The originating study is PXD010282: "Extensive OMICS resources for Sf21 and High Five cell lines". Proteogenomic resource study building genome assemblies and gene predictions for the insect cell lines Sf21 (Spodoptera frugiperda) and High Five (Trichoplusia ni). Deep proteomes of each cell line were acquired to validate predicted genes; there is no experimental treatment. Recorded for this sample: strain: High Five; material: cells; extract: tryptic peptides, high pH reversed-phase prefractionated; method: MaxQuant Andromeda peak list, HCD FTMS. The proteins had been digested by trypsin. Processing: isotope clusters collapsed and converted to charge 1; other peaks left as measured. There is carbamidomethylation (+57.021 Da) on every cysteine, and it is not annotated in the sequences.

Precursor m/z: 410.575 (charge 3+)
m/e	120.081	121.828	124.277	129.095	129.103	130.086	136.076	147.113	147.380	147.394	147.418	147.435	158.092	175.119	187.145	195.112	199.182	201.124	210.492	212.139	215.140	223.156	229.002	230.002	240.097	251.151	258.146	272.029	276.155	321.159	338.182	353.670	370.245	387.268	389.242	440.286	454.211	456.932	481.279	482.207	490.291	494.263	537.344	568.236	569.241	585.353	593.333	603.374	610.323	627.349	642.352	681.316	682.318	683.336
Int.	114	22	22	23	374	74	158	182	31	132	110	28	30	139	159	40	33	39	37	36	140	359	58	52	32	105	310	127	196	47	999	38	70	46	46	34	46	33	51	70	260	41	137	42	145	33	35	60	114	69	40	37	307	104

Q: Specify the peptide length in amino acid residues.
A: It has 10 residues.

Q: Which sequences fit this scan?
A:
1. KLQQELTIEK [99%]

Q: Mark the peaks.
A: 129.10 -> y1-18; 258.15 -> y2-18; 490.29 -> y4; 276.16 -> y2; 147.11 -> y1; 610.32 -> b5-17; 130.09 -> y1-17; 370.25 -> b3; 627.35 -> b5; 603.37 -> y5; 481.28 -> b4-17; 389.24 -> y3; 585.35 -> y5-18